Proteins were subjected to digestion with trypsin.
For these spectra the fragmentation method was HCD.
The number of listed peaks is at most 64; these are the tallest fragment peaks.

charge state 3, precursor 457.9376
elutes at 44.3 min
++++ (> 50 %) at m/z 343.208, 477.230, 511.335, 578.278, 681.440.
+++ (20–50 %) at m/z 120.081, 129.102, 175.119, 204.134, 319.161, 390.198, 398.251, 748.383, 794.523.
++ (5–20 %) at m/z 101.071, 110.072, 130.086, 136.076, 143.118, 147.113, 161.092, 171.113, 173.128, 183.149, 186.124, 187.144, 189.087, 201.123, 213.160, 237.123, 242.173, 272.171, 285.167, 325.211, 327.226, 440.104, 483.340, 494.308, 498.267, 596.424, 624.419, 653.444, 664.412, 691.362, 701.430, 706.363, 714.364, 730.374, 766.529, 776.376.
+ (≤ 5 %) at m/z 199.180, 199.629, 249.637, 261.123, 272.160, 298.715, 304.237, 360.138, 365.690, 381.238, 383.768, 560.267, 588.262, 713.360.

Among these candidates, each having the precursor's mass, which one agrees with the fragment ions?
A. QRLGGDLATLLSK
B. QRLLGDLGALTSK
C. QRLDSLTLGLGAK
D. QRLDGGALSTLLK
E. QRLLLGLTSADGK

E, peptide QRLLLGLTSADGK.

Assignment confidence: very high, 99%
Annotation: {"a1": 101.071, "y1-H2O": 129.102, "y1-NH3": 130.086, "int. LG-CO": 143.118, "y1": 147.113, "int. TS-CO": 161.092, "int. LG": 171.113, "y2-H2O": 186.124, "int. TS": 189.087, "b3 2+": 199.629, "y2": 204.134, "int. GLT": 272.160, "b2": 285.167, "y3": 319.161, "y8-H2O 2+": 365.690, "y4": 390.198, "b3": 398.251, "y5": 477.230, "a4": 483.340, "b4-NH3": 494.308, "b4": 511.335, "y6-H2O": 560.267, "y6": 578.278, "a5": 596.424, "b5": 624.419, "a6": 653.444, "b6-NH3": 664.412, "b6": 681.440, "y7": 691.362, "y8-H2O": 730.374, "y8": 748.383, "a7": 766.529, "b7": 794.523}